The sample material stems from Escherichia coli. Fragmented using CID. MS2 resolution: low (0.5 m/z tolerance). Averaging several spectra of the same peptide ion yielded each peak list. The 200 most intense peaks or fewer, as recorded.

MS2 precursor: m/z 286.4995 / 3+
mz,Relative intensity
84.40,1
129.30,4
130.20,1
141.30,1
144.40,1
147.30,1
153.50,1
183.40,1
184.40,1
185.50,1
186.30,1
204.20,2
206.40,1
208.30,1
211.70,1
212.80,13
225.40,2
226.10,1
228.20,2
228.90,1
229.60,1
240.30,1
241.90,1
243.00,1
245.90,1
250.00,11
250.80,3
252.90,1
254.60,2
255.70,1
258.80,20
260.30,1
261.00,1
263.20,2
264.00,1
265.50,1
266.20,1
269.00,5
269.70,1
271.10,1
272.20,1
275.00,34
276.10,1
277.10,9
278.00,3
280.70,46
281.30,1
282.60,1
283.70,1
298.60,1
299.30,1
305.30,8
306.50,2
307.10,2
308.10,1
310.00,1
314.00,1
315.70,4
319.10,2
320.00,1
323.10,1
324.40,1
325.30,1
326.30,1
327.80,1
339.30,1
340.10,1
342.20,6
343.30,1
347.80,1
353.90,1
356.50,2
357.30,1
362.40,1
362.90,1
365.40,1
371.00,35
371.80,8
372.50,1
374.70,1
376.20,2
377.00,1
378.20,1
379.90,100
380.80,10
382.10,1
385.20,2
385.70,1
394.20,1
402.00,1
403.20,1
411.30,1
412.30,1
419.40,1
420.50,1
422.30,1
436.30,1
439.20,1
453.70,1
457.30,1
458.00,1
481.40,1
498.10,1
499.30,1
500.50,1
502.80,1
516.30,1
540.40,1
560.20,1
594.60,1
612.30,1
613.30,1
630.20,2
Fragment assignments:
- 204.20: y2
- 305.30: y3
- 258.80: y5 2+
- 315.70: y6 2+
- 379.90: y7 2+
- 228.20: b2
- 342.20: b3
- 277.10: b5 2+
- 356.50: b7 2+
- 371.00: y7-H2O 2+
- 250.00: y5-H2O 2+ or y5-NH3 2+
- 280.70: prec-H2O 3+
Assignment: VKNPNTGK
Conf.: confident, 99%
Mods: none; Chemical formula: C36H64N12O12; Calculated mass: 856.4767 Da; Bonds covered: 6 of 7; Protein: Isocitrate dehydrogenase [NADP] (icd, P08200); Organism: Escherichia coli